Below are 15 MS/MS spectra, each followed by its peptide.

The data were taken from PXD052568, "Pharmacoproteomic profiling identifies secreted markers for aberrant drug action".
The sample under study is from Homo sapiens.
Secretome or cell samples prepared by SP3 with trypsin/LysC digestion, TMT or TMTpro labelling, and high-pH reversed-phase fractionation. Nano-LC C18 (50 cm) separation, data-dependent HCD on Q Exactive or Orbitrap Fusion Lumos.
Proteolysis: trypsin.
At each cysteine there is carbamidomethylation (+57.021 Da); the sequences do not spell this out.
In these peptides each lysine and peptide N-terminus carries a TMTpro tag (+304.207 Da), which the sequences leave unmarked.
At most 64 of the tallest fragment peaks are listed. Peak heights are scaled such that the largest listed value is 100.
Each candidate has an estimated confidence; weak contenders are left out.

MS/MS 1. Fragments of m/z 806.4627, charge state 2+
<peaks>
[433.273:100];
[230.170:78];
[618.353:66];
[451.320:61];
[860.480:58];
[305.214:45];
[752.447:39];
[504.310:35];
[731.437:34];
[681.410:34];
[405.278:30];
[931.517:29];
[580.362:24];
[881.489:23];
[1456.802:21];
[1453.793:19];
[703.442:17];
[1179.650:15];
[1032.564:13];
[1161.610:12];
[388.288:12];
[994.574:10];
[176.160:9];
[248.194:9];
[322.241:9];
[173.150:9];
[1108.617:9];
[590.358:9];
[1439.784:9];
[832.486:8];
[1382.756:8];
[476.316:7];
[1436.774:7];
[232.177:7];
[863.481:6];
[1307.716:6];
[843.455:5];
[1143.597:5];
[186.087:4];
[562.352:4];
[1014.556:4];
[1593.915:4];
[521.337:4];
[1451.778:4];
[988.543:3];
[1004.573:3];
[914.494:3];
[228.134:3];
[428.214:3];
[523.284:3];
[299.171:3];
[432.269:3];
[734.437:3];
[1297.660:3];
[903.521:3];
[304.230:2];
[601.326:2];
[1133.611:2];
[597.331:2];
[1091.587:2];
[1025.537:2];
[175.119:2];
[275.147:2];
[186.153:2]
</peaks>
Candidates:
1. QANLEATEK [99%]
Annotation: 186.09 = int AN, 228.13 = int NL, 299.17 = int ANL, 305.21 = cleaved tag, 405.28 = a1, 428.21 = int ANLE, 433.27 = b1, 451.32 = y1, 476.32 = a2, 504.31 = b2, 562.35 = y2-H2O, 580.36 = y2, 590.36 = a3, 601.33 = b3-NH3, 618.35 = b3, 681.41 = y3, 703.44 = a4, 731.44 = b4, 734.44 = y4-H2O, 752.45 = y4, 832.49 = a5, 843.46 = b5-NH3, 860.48 = b5, 863.48 = y5-H2O, 881.49 = y5, 903.52 = a6, 914.49 = b6-NH3, 931.52 = b6, 994.57 = y6, 1004.57 = a7, 1014.56 = b7-H2O, 1032.56 = b7, 1091.59 = y7-NH3, 1108.62 = y7, 1133.61 = a8, 1143.60 = b8-H2O, 1161.61 = b8, 1179.65 = y8

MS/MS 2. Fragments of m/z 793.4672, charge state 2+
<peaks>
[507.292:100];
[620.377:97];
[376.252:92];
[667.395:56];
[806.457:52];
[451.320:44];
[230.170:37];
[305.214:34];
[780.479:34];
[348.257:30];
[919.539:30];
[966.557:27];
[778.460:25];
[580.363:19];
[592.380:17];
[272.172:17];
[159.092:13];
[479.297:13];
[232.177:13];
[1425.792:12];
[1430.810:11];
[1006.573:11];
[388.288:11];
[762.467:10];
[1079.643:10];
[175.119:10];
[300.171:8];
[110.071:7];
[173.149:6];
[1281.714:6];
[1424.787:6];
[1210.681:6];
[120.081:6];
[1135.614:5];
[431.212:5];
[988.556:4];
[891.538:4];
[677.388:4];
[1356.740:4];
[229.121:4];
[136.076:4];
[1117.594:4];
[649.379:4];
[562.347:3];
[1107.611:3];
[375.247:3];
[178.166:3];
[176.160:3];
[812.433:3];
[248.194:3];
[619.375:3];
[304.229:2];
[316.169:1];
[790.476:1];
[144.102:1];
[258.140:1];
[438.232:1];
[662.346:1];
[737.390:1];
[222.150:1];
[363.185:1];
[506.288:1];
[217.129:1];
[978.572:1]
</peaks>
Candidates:
1. AMLWLSEK [99%]
Annotation: 159.09 = immonium W, 300.17 = int LW, 305.21 = cleaved tag, 348.26 = a1, 376.25 = b1, 431.21 = int MLW, 451.32 = y1, 479.30 = a2, 507.29 = b2, 562.35 = y2-H2O, 580.36 = y2, 592.38 = a3, 620.38 = b3, 649.38 = y3-H2O, 667.40 = y3, 762.47 = y4-H2O, 778.46 = a4, 780.48 = y4, 806.46 = b4, 919.54 = b5, 966.56 = y5, 978.57 = a6, 988.56 = b6-H2O, 1006.57 = b6, 1079.64 = y6, 1117.59 = b7-H2O, 1135.61 = b7, 1210.68 = y7

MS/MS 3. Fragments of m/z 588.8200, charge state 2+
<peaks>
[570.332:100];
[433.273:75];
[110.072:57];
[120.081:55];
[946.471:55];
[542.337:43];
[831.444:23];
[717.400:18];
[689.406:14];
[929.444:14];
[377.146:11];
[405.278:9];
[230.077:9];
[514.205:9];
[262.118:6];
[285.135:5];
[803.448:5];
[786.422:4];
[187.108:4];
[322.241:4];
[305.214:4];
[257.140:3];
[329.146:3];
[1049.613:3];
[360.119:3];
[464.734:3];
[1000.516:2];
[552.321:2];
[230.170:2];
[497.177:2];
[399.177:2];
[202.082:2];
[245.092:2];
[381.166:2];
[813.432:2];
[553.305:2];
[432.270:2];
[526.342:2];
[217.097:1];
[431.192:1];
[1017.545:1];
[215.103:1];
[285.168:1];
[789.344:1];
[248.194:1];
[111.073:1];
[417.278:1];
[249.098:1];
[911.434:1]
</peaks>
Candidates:
1. QHFNDVL [90%]
Annotation: 110.07 = immonium H, 120.08 = immonium F, 187.11 = int DV-CO, 202.08 = int ND-CO, 215.10 = int DV, 230.08 = int ND, 257.14 = int HF-CO, 262.12 = int FN, 285.14 = int HF, 305.21 = cleaved tag, 329.15 = int NDV, 377.15 = int FND, 399.18 = int HFN, 405.28 = a1, 433.27 = b1, 464.73 = b5-H2O++, 514.21 = int HFND, 542.34 = a2, 552.32 = b2-H2O, 553.31 = b2-NH3, 570.33 = b2, 689.41 = a3, 717.40 = b3, 803.45 = a4, 813.43 = b4-H2O, 831.44 = b4, 929.44 = b5-NH3, 946.47 = b5

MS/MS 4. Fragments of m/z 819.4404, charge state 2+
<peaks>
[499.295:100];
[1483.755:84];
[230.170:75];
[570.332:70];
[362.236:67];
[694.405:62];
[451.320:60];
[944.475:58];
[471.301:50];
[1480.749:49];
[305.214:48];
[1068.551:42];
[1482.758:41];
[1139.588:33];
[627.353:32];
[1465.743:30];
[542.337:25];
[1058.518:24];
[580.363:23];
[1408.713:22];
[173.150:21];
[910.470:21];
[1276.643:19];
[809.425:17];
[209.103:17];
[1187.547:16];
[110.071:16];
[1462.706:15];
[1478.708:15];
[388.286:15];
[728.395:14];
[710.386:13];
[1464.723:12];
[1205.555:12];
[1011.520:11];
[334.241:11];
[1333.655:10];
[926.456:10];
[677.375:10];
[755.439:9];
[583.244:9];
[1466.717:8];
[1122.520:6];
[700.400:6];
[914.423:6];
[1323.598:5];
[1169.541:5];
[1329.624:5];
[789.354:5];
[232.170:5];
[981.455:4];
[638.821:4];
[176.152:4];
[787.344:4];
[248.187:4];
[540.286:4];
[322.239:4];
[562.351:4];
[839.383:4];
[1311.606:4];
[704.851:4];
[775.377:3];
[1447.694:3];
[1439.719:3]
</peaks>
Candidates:
1. GHAGTTDNEK [99%]
Annotation: 110.07 = immonium H, 209.10 = int HA, 305.21 = cleaved tag, 334.24 = a1, 362.24 = b1, 451.32 = y1, 471.30 = a2, 499.30 = b2, 542.34 = a3, 562.35 = y2-H2O, 570.33 = b3, 580.36 = y2, 627.35 = b4, 638.82 = y9++, 677.38 = y3-NH3, 694.41 = y3, 710.39 = b5-H2O, 728.40 = b5, 809.43 = y4, 944.48 = b7, 1011.52 = y6, 1058.52 = b8, 1068.55 = y7, 1139.59 = y8, 1169.54 = b9-H2O, 1276.64 = y9

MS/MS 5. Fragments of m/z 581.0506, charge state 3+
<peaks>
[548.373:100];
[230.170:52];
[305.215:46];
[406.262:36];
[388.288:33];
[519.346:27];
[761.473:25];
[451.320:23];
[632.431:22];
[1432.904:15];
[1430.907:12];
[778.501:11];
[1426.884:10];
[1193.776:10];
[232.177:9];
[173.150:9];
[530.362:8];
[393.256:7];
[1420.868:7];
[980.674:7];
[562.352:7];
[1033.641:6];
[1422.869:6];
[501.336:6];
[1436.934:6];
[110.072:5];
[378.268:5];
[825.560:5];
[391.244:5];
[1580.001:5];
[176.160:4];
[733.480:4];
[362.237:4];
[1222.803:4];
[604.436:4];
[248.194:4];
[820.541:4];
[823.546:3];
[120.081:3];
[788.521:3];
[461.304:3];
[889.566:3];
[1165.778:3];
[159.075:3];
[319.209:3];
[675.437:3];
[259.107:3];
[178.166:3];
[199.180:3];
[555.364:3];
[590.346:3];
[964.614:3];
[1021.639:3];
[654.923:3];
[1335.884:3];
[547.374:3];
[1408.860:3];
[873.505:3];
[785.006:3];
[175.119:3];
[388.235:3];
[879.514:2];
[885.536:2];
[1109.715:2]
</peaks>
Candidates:
1. TLLEKPK [99%]
Annotation: 305.22 = cleaved tag, 378.27 = a1, 406.26 = b1, 451.32 = y1, 501.34 = b2-H2O, 519.35 = b2, 530.36 = y2-H2O, 548.37 = y2, 555.36 = y4++, 562.35 = int EK, 604.44 = a3, 632.43 = b3, 675.44 = int LEK, 733.48 = a4, 761.47 = b4, 788.52 = int LLEK, 980.67 = y3, 1109.72 = y4, 1165.78 = a5, 1193.78 = b5, 1222.80 = y5, 1335.88 = y6

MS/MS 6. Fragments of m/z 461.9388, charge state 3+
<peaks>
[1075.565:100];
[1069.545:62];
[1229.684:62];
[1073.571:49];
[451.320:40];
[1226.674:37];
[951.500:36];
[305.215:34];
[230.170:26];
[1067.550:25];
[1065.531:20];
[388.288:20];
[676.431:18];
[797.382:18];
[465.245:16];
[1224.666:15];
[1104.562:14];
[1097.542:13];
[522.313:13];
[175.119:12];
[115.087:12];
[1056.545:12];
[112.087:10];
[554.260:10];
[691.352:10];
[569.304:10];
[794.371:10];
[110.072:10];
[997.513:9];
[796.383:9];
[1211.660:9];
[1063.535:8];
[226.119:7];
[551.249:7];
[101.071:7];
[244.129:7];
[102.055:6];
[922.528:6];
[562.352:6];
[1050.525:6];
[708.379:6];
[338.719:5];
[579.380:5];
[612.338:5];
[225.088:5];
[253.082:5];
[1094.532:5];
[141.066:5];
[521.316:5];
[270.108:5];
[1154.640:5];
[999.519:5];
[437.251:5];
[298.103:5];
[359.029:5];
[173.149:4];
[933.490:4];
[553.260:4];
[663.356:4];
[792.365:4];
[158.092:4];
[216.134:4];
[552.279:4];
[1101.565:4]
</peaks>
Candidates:
1. CSRPGAK [90%]
Annotation: 112.09 = immonium R-NH3, 305.22 = cleaved tag, 338.72 = y4++, 437.25 = a1, 451.32 = y1, 465.25 = b1, 552.28 = b2, 562.35 = y3-NH3, 579.38 = y3, 676.43 = y4, 691.35 = b3-NH3, 708.38 = b3, 933.49 = b6

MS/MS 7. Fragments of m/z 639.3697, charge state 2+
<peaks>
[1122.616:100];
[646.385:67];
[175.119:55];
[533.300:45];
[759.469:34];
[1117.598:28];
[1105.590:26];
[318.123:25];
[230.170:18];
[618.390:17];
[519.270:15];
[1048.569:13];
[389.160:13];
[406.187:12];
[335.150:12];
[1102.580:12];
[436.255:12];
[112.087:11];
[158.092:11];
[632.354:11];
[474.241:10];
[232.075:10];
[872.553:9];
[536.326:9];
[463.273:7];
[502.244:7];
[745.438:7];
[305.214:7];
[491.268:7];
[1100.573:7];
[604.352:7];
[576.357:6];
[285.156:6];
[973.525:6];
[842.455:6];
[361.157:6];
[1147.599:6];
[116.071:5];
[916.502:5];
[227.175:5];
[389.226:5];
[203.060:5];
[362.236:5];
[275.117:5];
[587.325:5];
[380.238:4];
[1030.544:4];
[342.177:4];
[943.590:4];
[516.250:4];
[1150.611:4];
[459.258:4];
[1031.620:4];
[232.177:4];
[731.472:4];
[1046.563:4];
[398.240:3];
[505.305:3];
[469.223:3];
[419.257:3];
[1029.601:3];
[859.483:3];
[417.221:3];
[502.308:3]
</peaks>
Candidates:
1. GGNIILACR [99%]
Annotation: 112.09 = immonium R-NH3, 158.09 = y1-NH3, 175.12 = y1, 227.18 = int II, 232.08 = int AC, 285.16 = int GNI, 305.21 = cleaved tag, 318.12 = y2-NH3, 335.15 = y2, 362.24 = b1, 389.16 = y3-NH3, 398.24 = int GNII, 406.19 = y3, 419.26 = b2, 502.24 = y4-NH3, 505.31 = a3, 519.27 = y4, 533.30 = b3, 618.39 = a4, 632.35 = y5, 646.39 = b4, 731.47 = a5, 745.44 = y6, 759.47 = b5, 842.46 = y7-NH3, 859.48 = y7, 872.55 = b6, 916.50 = y8, 943.59 = b7

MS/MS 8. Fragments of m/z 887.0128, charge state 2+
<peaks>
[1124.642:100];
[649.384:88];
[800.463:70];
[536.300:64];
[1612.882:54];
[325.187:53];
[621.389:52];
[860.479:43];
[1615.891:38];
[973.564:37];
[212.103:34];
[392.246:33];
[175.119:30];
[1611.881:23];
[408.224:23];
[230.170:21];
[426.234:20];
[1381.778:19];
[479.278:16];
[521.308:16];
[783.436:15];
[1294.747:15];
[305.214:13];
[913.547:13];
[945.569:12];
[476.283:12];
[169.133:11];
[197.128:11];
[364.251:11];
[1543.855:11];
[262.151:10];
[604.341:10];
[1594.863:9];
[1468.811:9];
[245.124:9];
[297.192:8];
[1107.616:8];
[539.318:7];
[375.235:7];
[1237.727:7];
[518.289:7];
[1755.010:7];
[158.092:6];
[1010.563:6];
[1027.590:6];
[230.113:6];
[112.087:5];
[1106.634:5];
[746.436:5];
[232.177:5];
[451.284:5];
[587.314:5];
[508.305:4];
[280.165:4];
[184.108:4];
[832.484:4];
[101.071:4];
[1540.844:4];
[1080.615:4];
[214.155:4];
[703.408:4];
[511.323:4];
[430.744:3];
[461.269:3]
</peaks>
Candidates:
1. SSGLPNIPVQTISR [99%]
Annotation: 101.07 = immonium Q, 112.09 = immonium R-NH3, 158.09 = y1-NH3, 169.13 = int PV-CO, 175.12 = y1, 184.11 = int PN-CO, 197.13 = int PV, 212.10 = int PN, 230.11 = int QT, 245.12 = y2-NH3, 262.15 = y2, 305.21 = cleaved tag, 325.19 = int LPN, 364.25 = a1, 375.24 = y3, 392.25 = b1, 426.23 = int PVQT, 451.28 = a2, 461.27 = b2-H2O, 476.28 = y4, 479.28 = b2, 508.31 = a3, 518.29 = b3-H2O, 521.31 = int PNIPV, 536.30 = b3, 539.32 = int PVQTI, 587.31 = y5-NH3, 604.34 = y5, 621.39 = a4, 649.38 = b4, 703.41 = y6, 746.44 = b5, 783.44 = y7-NH3, 800.46 = y7, 832.48 = a6, 860.48 = b6, 913.55 = y8, 945.57 = a7, 973.56 = b7, 1010.56 = y9-NH3, 1027.59 = y9, 1106.63 = y10-H2O, 1107.62 = y10-NH3, 1124.64 = y10, 1237.73 = y11, 1294.75 = y12, 1381.78 = y13

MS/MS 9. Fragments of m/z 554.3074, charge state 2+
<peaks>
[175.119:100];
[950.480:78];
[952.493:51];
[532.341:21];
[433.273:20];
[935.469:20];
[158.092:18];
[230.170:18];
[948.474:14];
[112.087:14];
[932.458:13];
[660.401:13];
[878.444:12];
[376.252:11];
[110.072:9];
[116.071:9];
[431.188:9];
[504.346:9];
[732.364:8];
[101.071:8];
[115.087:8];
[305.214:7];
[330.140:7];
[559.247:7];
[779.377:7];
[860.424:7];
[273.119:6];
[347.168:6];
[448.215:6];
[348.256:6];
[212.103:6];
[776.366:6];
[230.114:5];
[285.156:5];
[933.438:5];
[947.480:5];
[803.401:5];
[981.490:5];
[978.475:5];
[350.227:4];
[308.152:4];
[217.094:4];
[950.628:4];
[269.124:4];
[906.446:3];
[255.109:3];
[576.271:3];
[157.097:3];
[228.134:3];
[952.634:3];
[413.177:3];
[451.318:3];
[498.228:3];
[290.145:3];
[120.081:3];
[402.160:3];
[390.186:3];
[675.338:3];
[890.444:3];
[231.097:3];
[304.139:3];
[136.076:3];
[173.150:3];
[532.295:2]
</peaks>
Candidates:
1. AGVQTGDR [99%]
Annotation: 101.07 = immonium Q, 112.09 = immonium R-NH3, 158.09 = y1-NH3, 175.12 = y1, 273.12 = y2-NH3, 285.16 = int GVQ, 290.15 = y2, 305.21 = cleaved tag, 330.14 = y3-NH3, 347.17 = y3, 348.26 = a1, 376.25 = b1, 402.16 = int QTGD, 431.19 = y4-NH3, 433.27 = b2, 448.22 = y4, 504.35 = a3, 532.34 = b3, 559.25 = y5-NH3, 576.27 = y5, 660.40 = b4, 675.34 = y6, 732.36 = y7

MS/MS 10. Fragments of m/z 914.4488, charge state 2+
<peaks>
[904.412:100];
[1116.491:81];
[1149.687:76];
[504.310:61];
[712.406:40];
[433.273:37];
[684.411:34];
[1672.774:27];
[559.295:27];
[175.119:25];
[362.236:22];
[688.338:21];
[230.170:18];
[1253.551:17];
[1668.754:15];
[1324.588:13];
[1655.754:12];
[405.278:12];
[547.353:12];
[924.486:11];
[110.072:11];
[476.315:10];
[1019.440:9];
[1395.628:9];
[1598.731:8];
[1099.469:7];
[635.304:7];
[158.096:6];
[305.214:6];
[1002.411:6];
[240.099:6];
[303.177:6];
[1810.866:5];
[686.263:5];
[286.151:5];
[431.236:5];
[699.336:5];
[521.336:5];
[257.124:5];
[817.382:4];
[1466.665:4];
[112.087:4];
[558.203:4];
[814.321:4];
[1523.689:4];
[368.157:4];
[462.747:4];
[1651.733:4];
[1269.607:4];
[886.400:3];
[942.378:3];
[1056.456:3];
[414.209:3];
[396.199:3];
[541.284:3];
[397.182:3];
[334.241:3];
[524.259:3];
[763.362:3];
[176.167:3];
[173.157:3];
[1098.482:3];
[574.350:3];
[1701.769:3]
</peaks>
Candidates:
1. GAAAHPDSEEQQQR [99%]
Annotation: 110.07 = immonium H, 112.09 = immonium R-NH3, 175.12 = y1, 257.12 = int QQ, 286.15 = y2-NH3, 303.18 = y2, 305.21 = cleaved tag, 334.24 = a1, 362.24 = b1, 405.28 = a2, 414.21 = y3-NH3, 431.24 = y3, 433.27 = b2, 462.75 = b7++, 476.32 = a3, 504.31 = b3, 541.28 = y4-H2O, 558.20 = int PDSEE, 559.30 = y4, 635.30 = b10++, 684.41 = a5, 686.26 = int PDSEEQ, 688.34 = y5, 699.34 = b11++, 712.41 = b5, 763.36 = b12++, 817.38 = y6, 886.40 = y7-H2O, 904.41 = y7, 924.49 = b7, 1002.41 = y8-NH3, 1019.44 = y8, 1098.48 = y9-H2O, 1099.47 = y9-NH3, 1116.49 = y9, 1253.55 = y10, 1269.61 = b10, 1324.59 = y11, 1395.63 = y12, 1466.67 = y13

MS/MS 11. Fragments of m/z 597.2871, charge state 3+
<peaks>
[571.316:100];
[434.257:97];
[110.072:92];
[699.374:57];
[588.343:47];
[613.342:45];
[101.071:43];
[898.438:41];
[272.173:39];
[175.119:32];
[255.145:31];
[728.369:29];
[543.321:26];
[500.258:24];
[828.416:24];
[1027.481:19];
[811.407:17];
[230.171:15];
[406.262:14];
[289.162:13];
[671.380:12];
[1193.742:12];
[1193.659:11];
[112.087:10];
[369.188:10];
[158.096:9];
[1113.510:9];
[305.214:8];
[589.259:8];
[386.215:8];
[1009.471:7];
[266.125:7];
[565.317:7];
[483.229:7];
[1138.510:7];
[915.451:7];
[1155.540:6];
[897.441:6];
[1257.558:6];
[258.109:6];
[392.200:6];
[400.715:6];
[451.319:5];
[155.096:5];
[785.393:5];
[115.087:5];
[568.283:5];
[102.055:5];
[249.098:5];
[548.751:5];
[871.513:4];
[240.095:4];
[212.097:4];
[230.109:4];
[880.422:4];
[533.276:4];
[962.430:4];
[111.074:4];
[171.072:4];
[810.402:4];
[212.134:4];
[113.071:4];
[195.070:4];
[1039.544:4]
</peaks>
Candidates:
1. EHQESM(ox)DINNPR [99%]
Annotation: 101.07 = immonium Q, 102.06 = immonium E, 110.07 = immonium H, 111.07 = immonium H 13C, 112.09 = immonium R-NH3, 175.12 = y1, 255.15 = y2-NH3, 258.11 = int QE, 266.13 = int HQ, 272.17 = y2, 305.21 = cleaved tag, 369.19 = y3-NH3, 386.22 = y3, 406.26 = a1, 434.26 = b1, 483.23 = y4-NH3, 500.26 = y4, 543.32 = a2, 571.32 = b2, 589.26 = b7++, 613.34 = y5, 671.38 = a3, 699.37 = b3, 728.37 = y6, 810.40 = b4-H2O, 811.41 = y7-CH4SO, 828.42 = b4, 897.44 = b5-H2O, 898.44 = y8-CH4SO, 915.45 = b5, 962.43 = y8, 1027.48 = y9-CH4SO, 1113.51 = b7-CH4SO, 1155.54 = y10-CH4SO

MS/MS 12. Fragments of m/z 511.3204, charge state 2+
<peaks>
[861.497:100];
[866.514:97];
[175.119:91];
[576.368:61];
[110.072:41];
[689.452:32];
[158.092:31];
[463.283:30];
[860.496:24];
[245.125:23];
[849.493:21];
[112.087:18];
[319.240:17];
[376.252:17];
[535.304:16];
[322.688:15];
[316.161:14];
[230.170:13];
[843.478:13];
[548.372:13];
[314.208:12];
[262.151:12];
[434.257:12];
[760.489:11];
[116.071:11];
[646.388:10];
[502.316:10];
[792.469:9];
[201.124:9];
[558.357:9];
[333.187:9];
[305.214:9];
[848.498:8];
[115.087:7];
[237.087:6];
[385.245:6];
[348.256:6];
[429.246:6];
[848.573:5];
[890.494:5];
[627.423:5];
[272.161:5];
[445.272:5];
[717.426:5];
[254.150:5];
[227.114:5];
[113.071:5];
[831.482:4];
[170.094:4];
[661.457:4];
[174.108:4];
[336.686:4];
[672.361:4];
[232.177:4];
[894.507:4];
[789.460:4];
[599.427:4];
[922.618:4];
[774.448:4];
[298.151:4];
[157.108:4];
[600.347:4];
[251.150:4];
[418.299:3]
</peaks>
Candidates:
1. ASLLASR [98%]
Annotation: 112.09 = immonium R-NH3, 157.11 = y1-H2O, 158.09 = y1-NH3, 175.12 = y1, 201.12 = int SL, 245.13 = y2-NH3, 254.15 = int LAS-H2O, 262.15 = y2, 272.16 = int LAS, 305.21 = cleaved tag, 314.21 = int SLL, 316.16 = y3-NH3, 333.19 = y3, 348.26 = a1, 376.25 = b1, 385.25 = int SLLA, 429.25 = y4-NH3, 445.27 = b2-H2O, 463.28 = b2, 502.32 = prec-H2O++, 548.37 = a3, 558.36 = b3-H2O, 576.37 = b3, 646.39 = y6, 661.46 = a4, 689.45 = b4, 760.49 = b5

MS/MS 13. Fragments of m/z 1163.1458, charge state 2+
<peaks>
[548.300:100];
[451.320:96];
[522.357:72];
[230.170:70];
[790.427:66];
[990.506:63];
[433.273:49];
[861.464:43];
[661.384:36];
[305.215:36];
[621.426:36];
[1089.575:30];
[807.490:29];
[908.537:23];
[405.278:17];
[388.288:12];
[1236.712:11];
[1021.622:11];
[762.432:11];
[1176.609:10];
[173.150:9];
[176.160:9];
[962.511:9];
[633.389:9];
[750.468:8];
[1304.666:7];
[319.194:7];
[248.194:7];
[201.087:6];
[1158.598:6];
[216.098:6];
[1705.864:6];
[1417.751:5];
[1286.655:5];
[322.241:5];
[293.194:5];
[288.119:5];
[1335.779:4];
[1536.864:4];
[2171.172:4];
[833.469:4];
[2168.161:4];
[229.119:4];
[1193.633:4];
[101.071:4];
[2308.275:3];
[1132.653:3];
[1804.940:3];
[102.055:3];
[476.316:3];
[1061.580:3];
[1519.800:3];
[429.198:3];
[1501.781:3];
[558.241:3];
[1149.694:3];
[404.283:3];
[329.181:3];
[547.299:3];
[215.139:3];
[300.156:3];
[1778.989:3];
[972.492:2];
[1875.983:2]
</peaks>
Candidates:
1. QDLEAEVSQLTGEVAK [99%]
Annotation: 101.07 = immonium Q, 102.06 = immonium E, 201.09 = int EA, 215.14 = int LT, 216.10 = int SQ, 229.12 = int DL, 288.12 = int TGE, 300.16 = int AEV, 305.22 = cleaved tag, 329.18 = int SQL, 405.28 = a1, 429.20 = int DLEA, 433.27 = b1, 451.32 = y1, 522.36 = y2, 548.30 = b2, 621.43 = y3, 633.39 = a3, 661.38 = b3, 750.47 = y4, 762.43 = a4, 790.43 = b4, 807.49 = y5, 833.47 = a5, 861.46 = b5, 908.54 = y6, 962.51 = a6, 972.49 = b6-H2O, 990.51 = b6, 1021.62 = y7, 1061.58 = a7, 1089.58 = b7, 1132.65 = y8-NH3, 1158.60 = b8-H2O, 1176.61 = b8, 1236.71 = y9, 1286.66 = b9-H2O, 1304.67 = b9, 1335.78 = y10, 1417.75 = b10, 1501.78 = b11-NH3, 1875.98 = y15-NH3

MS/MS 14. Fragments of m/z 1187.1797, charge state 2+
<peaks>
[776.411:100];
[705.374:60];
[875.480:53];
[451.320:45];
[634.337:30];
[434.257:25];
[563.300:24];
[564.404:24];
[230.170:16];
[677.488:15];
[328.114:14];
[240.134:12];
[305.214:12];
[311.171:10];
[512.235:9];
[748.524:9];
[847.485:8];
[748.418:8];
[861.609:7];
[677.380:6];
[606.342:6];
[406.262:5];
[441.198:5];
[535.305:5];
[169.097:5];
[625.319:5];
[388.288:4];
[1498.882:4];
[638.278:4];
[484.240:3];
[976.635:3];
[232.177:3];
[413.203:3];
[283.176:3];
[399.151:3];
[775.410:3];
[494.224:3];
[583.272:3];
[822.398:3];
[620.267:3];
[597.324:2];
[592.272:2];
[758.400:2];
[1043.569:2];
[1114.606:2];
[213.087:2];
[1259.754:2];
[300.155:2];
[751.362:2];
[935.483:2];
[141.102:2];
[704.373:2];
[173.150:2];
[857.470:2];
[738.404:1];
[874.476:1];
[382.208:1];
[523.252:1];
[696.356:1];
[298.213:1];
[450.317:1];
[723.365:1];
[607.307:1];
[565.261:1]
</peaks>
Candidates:
1. EEAAAVPAAAPDDLALLK [99%]
Annotation: 141.10 = int PA-CO, 169.10 = int PA, 213.09 = int PD, 240.13 = int PAA, 298.21 = int LAL, 300.16 = int DLA, 305.21 = cleaved tag, 311.17 = int PAAA, 328.11 = int PDD, 399.15 = int APDD, 406.26 = a1, 434.26 = b1, 441.20 = int PDDL, 451.32 = y1, 512.24 = int PDDLA, 523.25 = int PAAAPD, 535.31 = a2, 563.30 = b2, 564.40 = y2, 606.34 = a3, 625.32 = int PDDLAL, 634.34 = b3, 677.38 = a4, 677.49 = y3, 705.37 = b4, 748.42 = a5, 748.52 = y4, 758.40 = b5-H2O, 776.41 = b5, 847.49 = a6, 857.47 = b6-H2O, 861.61 = y5, 875.48 = b6, 976.64 = y6, 1043.57 = b8, 1114.61 = b9, 1259.75 = y9, 1498.88 = y12

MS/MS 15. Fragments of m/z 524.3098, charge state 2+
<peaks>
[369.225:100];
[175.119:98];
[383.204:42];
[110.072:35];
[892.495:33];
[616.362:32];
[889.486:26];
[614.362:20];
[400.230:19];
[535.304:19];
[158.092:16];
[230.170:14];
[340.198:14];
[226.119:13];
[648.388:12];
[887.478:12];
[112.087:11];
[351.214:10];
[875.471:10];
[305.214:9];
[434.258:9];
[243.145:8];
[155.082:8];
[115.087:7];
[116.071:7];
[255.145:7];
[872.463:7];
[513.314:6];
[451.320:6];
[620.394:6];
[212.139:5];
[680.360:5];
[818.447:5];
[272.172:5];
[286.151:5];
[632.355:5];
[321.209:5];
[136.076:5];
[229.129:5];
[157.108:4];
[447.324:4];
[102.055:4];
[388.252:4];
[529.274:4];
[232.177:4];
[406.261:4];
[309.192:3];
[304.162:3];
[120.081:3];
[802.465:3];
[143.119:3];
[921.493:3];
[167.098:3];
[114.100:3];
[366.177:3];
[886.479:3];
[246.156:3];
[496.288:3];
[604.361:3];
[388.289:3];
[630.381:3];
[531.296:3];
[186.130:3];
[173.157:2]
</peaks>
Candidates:
1. ETLPGAR [98%]
Annotation: 102.06 = immonium E, 112.09 = immonium R-NH3, 157.11 = y1-H2O, 158.09 = y1-NH3, 175.12 = y1, 226.12 = int PGA, 229.13 = y2-NH3, 246.16 = y2, 286.15 = y3-NH3, 305.21 = cleaved tag, 383.20 = y4-NH3, 400.23 = y4, 406.26 = a1, 434.26 = b1, 496.29 = y5-NH3, 513.31 = y5, 535.30 = b2, 614.36 = y6, 620.39 = a3, 630.38 = b3-H2O, 648.39 = b3, 802.47 = b5